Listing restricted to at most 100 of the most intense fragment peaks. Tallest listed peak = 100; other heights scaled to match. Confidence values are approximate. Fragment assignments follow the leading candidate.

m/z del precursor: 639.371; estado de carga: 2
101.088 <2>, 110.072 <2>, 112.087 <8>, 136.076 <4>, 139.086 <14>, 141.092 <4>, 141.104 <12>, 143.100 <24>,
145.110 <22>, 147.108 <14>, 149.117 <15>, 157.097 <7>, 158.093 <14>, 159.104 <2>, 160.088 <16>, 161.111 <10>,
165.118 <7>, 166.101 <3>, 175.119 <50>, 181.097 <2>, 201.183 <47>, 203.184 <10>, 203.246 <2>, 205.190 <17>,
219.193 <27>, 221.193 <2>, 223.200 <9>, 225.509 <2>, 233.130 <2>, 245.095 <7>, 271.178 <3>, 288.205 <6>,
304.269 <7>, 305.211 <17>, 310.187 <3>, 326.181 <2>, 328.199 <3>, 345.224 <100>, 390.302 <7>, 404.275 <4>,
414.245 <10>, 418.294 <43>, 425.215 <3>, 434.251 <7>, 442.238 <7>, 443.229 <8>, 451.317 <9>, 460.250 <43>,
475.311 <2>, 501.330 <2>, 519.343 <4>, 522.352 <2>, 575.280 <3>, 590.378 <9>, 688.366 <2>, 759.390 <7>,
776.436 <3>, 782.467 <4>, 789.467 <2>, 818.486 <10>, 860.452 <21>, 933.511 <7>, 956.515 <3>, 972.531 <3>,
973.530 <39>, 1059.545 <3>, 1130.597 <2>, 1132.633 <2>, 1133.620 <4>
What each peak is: 112.087: Imm-R-NH3, 158.093: y1-NH3, 175.119: y1, 271.178: y2-NH3, 288.205: y2, 305.211: cleaved tag, 328.199: y3-NH3, 345.224: y3, 390.302: a1, 418.294: b1, 442.238: y4-H2O, 443.229: y4-NH3, 460.250: y4, 501.330: b2-H2O, 519.343: b2, 575.280: y5, 590.378: b3, 688.366: y6, 759.390: y7, 818.486: b5, 860.452: y8, 933.511: b6, 972.531: b7-H2O, 973.530: b7-NH3
Sequence: (itraq8)-LTALDN(deam)GLR 99%
Modifications: an iTRAQ 8-plex tag on the N-terminus and deamidation on N6; Molecular formula: C48[13C]7H96N15[15N]O18; Intensity explained: 54%; Backbone bonds with an ion: 8 of 8; From protein: Mitochondrial-processing peptidase subunit beta (A0A3Q1EBC9); Residues: 48-56; Protein's organism: Acanthochromis polyacanthus; Observed mass: 1276.727 Da; Residues the ladder does not order: none

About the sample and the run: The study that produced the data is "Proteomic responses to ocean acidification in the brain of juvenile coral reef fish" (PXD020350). The sample material stems from Acanthochromis polyacanthus. Conditions of this sample: material: whole brain; time: juvenile, 5 weeks old; extract: protein, tryptic peptides, SCX fractionated; mixed channels: control and elevated CO2 (short-term, long-term, inter-generational) for sensitive and tolerant parental phenotypes. Digest: trypsin. Analysis was carried out on Q Exactive HF.